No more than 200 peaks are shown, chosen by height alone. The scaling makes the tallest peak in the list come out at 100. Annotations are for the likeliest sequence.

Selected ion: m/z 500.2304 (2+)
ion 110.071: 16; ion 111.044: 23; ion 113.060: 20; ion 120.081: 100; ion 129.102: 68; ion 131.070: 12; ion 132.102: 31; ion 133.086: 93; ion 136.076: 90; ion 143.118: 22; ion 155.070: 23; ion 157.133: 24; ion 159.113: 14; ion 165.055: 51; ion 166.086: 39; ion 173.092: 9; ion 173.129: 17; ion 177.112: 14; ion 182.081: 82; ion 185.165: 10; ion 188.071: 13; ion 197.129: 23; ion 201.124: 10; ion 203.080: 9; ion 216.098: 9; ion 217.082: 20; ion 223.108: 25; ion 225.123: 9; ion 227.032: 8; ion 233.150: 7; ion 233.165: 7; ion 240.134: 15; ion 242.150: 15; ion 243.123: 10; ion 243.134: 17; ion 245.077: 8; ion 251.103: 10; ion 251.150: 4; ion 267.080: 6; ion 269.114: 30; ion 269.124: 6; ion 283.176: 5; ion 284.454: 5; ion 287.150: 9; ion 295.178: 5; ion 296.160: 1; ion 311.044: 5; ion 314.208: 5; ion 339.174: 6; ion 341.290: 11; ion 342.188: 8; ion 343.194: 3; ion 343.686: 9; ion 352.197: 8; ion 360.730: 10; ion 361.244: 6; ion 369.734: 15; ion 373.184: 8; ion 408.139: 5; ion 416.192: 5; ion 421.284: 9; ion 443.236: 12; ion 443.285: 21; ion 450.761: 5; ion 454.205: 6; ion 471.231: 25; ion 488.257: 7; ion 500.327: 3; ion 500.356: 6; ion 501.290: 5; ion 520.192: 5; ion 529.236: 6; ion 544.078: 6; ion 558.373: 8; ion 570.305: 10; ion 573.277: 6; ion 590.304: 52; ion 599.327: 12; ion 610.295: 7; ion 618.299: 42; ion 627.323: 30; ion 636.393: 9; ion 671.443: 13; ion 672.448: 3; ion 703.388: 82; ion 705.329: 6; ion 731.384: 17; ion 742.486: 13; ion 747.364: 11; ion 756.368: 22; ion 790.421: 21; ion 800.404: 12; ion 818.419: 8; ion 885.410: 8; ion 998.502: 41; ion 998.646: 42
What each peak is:
y1: 166.086
y2: 223.108
y5: 627.323
y6: 756.368
y7: 885.410
b4: 529.236
y5-NH3: 610.295
a2: 216.098
immonium F: 120.081
Likeliest peptide: NEERFTGF
Confidence: confident
Next best: none found
Elemental formula: C44H62N12O15
Mass error: +0.5 ppm
Matched intensity: 14%
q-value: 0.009
Measured neutral mass: 998.446 Da
Residues whose order the peaks leave open: F5-T6

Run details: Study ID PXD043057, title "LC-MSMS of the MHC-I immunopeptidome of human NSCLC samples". Source organism: Homo sapiens. Experimental condition: material: lung tumor tissue; clinical group: non-small cell lung carcinoma; extract: MHC class I immunoprecipitation (W6/32), eluted peptides. Note that the peptides were measured with no protease digestion. Data acquired on orbitrap.